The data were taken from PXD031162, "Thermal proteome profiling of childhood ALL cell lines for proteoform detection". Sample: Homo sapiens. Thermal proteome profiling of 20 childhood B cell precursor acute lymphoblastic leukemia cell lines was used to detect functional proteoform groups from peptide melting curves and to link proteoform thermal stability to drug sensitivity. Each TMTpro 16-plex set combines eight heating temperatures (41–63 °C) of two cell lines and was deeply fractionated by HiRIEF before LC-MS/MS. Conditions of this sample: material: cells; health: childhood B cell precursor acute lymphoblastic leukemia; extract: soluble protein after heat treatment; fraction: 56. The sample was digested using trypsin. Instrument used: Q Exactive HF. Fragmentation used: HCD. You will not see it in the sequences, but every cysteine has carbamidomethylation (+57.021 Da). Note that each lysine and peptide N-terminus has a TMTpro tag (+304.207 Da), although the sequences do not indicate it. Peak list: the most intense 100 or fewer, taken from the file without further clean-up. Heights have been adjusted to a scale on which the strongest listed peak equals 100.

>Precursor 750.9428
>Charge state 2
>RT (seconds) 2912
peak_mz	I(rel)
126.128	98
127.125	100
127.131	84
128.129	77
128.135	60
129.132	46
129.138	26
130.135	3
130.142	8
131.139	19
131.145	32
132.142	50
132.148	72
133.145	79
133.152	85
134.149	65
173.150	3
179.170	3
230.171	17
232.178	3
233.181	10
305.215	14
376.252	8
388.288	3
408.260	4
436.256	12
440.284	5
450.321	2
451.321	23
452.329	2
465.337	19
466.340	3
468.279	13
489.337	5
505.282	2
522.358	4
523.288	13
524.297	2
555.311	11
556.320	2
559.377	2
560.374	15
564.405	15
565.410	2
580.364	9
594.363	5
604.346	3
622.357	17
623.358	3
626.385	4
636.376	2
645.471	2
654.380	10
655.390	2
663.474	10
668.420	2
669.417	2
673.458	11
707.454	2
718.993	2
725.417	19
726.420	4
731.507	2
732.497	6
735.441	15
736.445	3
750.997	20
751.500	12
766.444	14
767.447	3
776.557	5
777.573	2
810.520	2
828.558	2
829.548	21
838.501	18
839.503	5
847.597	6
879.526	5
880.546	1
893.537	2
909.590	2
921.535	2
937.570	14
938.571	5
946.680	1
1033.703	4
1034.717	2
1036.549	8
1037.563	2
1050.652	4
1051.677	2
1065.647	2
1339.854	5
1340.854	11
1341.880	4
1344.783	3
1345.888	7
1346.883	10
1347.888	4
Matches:
1. MSVIWEK [firm]
Mods: only the fixed ones | Monoisotopic mass: 1499.8667 Da | Error: +2.9 ppm | Backbone bonds with an ion: 6 of 6 | Taxon: Homo sapiens | Stretches of unproven order: none
Peak annotations:
mz,ion
126.128,reporter
127.125,reporter
127.131,reporter
128.129,reporter
128.135,reporter
129.132,reporter
129.138,reporter
130.135,reporter
130.142,reporter
131.139,reporter
131.145,reporter
132.142,reporter
132.148,reporter
133.145,reporter
133.152,reporter
134.149,reporter
305.215,cleaved tag
408.260,a1
436.256,b1
451.321,y1
505.282,b2-H2O
523.288,b2
580.364,y2
594.363,a3
604.346,b3-H2O
622.357,b3
623.358,b3 iso1
735.441,b4
736.445,b4 iso1
766.444,y3
767.447,y3 iso1
879.526,y4